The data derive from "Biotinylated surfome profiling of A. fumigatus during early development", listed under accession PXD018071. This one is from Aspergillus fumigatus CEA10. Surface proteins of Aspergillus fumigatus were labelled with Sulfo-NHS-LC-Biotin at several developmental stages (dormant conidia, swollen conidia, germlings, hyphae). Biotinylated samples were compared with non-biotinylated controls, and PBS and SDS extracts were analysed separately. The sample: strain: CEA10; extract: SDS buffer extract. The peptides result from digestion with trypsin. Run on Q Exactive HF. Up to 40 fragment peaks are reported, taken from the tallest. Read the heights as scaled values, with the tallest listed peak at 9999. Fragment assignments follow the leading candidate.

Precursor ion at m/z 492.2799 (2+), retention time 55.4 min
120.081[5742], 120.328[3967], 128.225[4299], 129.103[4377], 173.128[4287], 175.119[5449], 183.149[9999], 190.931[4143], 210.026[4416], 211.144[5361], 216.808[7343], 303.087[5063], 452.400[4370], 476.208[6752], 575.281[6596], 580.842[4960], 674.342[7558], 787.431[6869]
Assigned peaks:
- y1, 175.12
- y4, 476.21
- y5, 575.28
- y6, 674.34
- y7, 787.43
Suggested sequence: VPLVVN[Deamidated]GER
Confidence in the match: fairly confident
Theoretical neutral mass: 982.5447 Da; Error: +0.5 ppm; Explained intensity: 33%; Backbone bonds with an ion: 5 of 8; Protein's organism: Aspergillus fumigatus; Measured neutral mass: 982.545 Da; Order not shown by the fragments: V1-P2, N6-E8